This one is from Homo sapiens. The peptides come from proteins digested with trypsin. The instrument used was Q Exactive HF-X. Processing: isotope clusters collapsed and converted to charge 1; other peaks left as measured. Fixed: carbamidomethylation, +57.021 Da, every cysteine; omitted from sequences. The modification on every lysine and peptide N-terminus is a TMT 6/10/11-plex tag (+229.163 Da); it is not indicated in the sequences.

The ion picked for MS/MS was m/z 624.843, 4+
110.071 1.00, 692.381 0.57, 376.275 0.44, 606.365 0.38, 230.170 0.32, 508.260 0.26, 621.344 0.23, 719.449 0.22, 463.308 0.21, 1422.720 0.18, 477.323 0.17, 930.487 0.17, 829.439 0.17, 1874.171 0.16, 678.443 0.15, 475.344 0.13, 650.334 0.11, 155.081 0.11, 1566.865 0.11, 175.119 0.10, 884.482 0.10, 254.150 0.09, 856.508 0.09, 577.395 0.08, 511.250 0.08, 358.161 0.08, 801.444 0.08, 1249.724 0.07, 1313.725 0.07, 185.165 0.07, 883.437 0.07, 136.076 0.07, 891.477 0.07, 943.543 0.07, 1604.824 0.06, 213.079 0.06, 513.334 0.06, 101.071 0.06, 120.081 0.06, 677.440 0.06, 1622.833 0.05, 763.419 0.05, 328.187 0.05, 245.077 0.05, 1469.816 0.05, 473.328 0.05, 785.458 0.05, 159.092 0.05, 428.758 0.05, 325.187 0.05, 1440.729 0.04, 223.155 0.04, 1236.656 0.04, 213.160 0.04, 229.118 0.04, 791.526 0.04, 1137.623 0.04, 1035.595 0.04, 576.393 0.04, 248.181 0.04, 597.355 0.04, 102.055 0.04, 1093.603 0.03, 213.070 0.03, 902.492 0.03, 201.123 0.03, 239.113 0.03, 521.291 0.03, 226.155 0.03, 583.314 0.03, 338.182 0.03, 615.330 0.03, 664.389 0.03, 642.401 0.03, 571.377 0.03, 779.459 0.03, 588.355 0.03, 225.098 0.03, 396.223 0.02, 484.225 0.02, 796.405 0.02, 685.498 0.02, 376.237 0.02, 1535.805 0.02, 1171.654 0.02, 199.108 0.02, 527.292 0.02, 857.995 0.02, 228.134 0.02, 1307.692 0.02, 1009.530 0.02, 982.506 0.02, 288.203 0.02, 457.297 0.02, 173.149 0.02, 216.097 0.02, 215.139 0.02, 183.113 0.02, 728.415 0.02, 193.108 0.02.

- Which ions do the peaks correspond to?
  y1 = 376.275; y2 = 477.323; y3 = 606.365; y4 = 719.449; y5 = 856.508; y5^2 = 428.758; y6 = 943.543; y8 = 1171.654; y10 = 1313.725; y12 = 1469.816; y13 = 1566.865; b2 = 508.260; b3 = 621.344; b4 = 692.381; b5 = 829.439; b6 = 930.487; b12 = 1440.729; y3-H2O = 588.355; b7-H2O = 1009.530; b9-H2O^2 = 583.314; b10-H2O = 1236.656; b11-H2O = 1307.692; b12-H2O = 1422.720; b13-H2O = 1535.805; b14-H2O = 1622.833; a4 = 664.389; a5 = 801.444; a6 = 902.492; int. PG = 155.081; int. LS-H2O = 183.113; int. TP = 199.108; int. LS = 201.123; int. SH = 225.098; int. GVA = 228.134; int. DI = 229.118; int. HT = 239.113; int. PGV = 254.150; int. PGVA = 325.187; int. LSH = 338.182; int. PGVAA = 396.223; int. PGVAAD = 511.250; E immonium = 102.055; H immonium = 110.071; Y immonium = 136.076; tag ion = 230.170

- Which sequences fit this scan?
  YDIAHTPGVAADLSHIETK
Confidence: confident, 99%

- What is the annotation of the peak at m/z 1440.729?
  At m/z 1440.729 the ion is b12, which denotes the first 12 residues (YDIAHTPGVAAD), charge 1+.

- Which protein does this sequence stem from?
  Malate dehydrogenase, mitochondrial (MDH2, P40926), residues 56 to 74.

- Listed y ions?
  y1, y2, y3, y4, y5, y6, y8, y10, y12 and y13.